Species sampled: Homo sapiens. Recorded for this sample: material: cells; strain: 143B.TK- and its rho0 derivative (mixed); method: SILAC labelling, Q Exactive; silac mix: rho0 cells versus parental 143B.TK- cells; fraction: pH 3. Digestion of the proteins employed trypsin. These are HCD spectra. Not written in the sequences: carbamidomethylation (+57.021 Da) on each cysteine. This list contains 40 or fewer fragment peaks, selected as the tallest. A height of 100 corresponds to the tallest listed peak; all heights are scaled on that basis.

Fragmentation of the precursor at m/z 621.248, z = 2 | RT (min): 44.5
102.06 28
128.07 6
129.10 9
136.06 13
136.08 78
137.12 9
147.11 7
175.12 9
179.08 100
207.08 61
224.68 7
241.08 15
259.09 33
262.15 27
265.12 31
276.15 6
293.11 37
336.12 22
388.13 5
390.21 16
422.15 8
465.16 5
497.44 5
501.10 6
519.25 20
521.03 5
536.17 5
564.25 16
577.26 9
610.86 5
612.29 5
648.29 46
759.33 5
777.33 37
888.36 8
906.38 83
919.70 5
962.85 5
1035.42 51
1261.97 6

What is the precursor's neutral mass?
Using (m/z − 1.00728) × 2, the mass is 1240.481 Da.

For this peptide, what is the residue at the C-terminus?
Arginine [R].

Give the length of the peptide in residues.
Length: 9 residues.

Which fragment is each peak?
y1	175.12
y2	262.15
y3	390.21
y4	519.25
y5	648.29
y6	777.33
y7	906.38
y8	1035.42
b1	207.08
b2	336.12
b3	465.16
y6-18	759.33
y7-18	888.36
a1	179.08
internal-EE-18	241.08
internal-EE	259.09
internal-EEE	388.13
E immonium	102.06
Y immonium	136.08

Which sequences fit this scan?
(+43.01)-YEEEEEQSR
Conf.: 0.99
Runners-up: none

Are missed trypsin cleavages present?
None.